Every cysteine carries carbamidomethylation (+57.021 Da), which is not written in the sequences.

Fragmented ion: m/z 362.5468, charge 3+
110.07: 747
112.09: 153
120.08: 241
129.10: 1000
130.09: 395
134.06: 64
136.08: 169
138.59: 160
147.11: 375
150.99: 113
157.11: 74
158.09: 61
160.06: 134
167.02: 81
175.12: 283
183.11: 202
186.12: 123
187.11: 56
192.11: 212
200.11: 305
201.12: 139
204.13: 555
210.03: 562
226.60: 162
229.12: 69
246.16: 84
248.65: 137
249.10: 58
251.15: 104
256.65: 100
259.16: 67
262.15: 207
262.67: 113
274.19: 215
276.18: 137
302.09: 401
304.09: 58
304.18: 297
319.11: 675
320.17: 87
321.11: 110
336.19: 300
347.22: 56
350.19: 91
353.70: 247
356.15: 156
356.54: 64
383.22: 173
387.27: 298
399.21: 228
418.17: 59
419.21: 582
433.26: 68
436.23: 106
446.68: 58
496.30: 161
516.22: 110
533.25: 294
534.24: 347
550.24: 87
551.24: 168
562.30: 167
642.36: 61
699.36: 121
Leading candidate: YRLEHIVR (0.99)
Modifications: none | Calculated mass: 1084.6142 Da | Precursor error: +4.1 ppm | Intensity explained: 20% | Bonds covered: 6 of 7 | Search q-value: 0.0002
Identified fragments: 110.07 immonium H | 112.09 immonium R-NH3 | 136.08 immonium Y | 157.11 y1-H2O | 158.09 y1-NH3 | 175.12 y1 | 262.67 y4++ | 274.19 y2 | 320.17 b2 | 350.19 b5++ | 356.54 parent-H2O+++ | 387.27 y3 | 433.26 b3 | 562.30 b4 | 699.36 b5

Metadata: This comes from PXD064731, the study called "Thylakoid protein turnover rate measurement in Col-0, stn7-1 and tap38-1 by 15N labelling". Source species: Arabidopsis thaliana. Sample details: strain: Col-0; genotype: wild type; treatment: 15N metabolic labelling. The peptides come from proteins digested with trypsin. Instrument: Orbitrap Exploris 240; fragmentation: HCD.